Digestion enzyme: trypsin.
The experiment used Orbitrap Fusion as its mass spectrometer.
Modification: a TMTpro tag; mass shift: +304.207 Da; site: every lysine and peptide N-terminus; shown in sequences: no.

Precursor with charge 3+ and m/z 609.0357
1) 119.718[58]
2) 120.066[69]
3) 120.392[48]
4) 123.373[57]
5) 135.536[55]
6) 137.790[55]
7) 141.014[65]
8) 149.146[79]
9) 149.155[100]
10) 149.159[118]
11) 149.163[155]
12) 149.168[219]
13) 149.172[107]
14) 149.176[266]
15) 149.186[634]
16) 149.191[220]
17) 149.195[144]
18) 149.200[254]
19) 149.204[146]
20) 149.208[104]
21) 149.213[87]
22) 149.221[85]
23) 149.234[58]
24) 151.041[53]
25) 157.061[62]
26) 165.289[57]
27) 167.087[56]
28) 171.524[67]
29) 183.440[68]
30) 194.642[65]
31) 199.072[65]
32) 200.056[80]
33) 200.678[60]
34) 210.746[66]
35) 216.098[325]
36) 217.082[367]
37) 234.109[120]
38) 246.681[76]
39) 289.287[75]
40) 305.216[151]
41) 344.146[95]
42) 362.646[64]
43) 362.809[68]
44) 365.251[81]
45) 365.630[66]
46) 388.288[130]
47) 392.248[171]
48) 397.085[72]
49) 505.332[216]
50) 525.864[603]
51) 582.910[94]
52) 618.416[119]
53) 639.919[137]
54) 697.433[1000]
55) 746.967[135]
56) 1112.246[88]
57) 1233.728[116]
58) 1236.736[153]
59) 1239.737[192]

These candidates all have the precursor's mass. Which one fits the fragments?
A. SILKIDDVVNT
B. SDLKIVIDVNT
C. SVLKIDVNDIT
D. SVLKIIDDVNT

A; SILKIDDVVNT. Per candidate, the matched b and y ions number 9 for A, 4 for B, 2 for C and 4 for D.

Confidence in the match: 0.99
Identified fragments:
ion	m/z
y1	120.066
y2	234.109
b1	392.248
b2	505.332
b3	618.416
b4^2+	525.864
b6^2+	639.919
b7^2+	697.433
b8^2+	746.967
y2-18	216.098
y2-17	217.082
internal IDD	344.146
whole tag	305.216